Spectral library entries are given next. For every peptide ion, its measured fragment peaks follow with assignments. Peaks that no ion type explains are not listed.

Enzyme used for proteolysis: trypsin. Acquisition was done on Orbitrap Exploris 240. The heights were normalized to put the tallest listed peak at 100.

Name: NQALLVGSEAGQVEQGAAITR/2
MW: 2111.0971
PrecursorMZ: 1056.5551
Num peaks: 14
175.118 12 y1
243.109 25 b2
314.146 45 b3
427.229 22 b4
540.314 24 b5
622.359 15 b6-NH3
716.405 16 y7
944.510 15 y9
1129.594 25 y11
1200.640 31 y12
1473.732 100 y15
1572.791 47 y16
1685.881 14 y17
1686.889 17 y17 13C
Reliability: 0.99

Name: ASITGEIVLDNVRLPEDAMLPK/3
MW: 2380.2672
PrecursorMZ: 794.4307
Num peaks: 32
159.077 15 b2
173.128 12 int(SI-CO)
187.144 8 int(IT-CO)
197.128 4 int(IT-H2O)
201.123 5 int(SI)
203.085 7 int(AM)
215.139 19 int(IT)
226.155 18 y2-H2O
243.134 4 int(EI)
244.166 100 y2
254.150 26 b3-H2O
272.160 6 b3
284.161 5 int(SIT-H2O)
288.119 14 int(TGE)
300.156 5 int(GEI)
302.171 5 int(SIT)
355.197 7 b4-H2O
357.250 11 y3
373.208 14 b4
401.203 7 int(ITGE)
541.263 4 b6-H2O
559.328 10 y5
691.877 5 y12++
692.379 7 y12++ 13C
749.391 6 y13++
805.933 13 y14++
806.433 14 y14++ 13C
855.465 21 y15++
900.454 5 y8
912.008 17 y16++
1005.040 31 y18++
1055.564 34 y19++
Reliability: 0.99